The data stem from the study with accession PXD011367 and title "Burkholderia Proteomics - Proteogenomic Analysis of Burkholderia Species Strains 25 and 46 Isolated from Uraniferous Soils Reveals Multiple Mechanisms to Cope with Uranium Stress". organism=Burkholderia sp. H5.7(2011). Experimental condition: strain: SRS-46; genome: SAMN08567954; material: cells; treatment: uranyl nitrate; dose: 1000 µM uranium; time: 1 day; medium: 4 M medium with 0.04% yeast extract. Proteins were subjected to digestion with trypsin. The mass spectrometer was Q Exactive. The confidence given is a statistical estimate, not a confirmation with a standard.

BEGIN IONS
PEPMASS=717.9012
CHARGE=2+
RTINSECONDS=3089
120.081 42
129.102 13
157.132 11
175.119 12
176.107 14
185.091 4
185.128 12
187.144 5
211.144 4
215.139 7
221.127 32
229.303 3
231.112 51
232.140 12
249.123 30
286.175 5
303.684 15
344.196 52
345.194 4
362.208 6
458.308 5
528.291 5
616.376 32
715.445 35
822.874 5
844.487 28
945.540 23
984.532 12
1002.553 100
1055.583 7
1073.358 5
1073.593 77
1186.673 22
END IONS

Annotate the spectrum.
Imm-F (120.081); int. LA-CO (157.132); y(1) (175.119); int. LA (185.128); int. TL-CO (187.144); int. TL (215.139); a(2) (221.127); b(2)-H2O (231.112); y(2) (232.140); b(2) (249.123); int. TLA (286.175); b(3)-H2O (344.196); b(3) (362.208); y(4) (458.308); y(11)-H2O^2 (528.291); y(6) (616.376); y(7) (715.445); y(8) (844.487); y(9) (945.540); y(10) (1002.553); y(11)-H2O (1055.583); y(11) (1073.593); y(12) (1186.673)

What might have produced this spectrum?
FTLAGTEVSALLGR
P(correct): 0.99

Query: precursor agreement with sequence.
The calculated m/z comes out at 717.9012, for an error of 0.0 ppm.

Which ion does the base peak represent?
m/z 1002.553 is labelled y(10), which refers to the last 10 residues (GTEVSALLGR), charge 1+.

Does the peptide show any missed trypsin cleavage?
Zero.

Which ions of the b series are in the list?
b2 and b3.